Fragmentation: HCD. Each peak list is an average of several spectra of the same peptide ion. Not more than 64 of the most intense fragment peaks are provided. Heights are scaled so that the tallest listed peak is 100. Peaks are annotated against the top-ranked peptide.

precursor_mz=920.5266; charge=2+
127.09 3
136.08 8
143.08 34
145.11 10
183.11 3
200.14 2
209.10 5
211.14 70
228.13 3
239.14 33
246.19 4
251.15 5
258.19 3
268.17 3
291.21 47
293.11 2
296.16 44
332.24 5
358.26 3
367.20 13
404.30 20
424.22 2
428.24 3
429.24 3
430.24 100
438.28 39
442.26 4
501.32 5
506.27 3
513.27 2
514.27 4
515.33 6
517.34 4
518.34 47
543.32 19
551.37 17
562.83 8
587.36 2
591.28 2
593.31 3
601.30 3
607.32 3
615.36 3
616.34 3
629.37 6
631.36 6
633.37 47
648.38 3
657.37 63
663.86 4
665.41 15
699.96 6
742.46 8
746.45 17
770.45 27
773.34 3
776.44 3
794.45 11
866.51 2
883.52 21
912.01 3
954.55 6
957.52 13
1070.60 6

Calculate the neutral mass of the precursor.
1839.039 Da = 2 × (m/z − 1.00728).

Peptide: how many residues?
13 amino acid residues.

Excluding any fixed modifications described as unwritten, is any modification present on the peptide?
Yes. On the peptide: an iTRAQ 4-plex tag on the N-terminus and an iTRAQ 4-plex tag on K13.

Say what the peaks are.
- y1+, 291.21
- y2+, 438.28
- y3+, 551.37
- y4+, 665.41
- y5+, 794.45
- y6+, 957.52
- y7+, 1070.60
- b1+, 258.19
- b3+, 430.24
- b4+, 543.32
- b5+, 657.37
- b6+, 770.45
- y4-NH3+, 648.38
- y5-H2O+, 776.44
- b7-NH3+, 866.51
- a4+, 515.33
- a5+, 629.37
- a6+, 742.46
- p-NH3++, 912.01
- int. IN-CO, 200.14
- int. IN, 228.13
- int. YE, 293.11
- imm. Y, 136.08
- tag ion, 145.11

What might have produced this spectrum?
{"[iTRAQ4plex]-IGDINIIYENLFK[iTRAQ4plex]": "very strong"}

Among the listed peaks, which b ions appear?
b1, b3, b4, b5 and b6.

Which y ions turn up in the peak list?
y1, y2, y3, y4, y5, y6 and y7.

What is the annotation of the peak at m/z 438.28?
The peak at m/z 438.28 comes from y2+, that is, the last 2 residues (FK), charge 1+.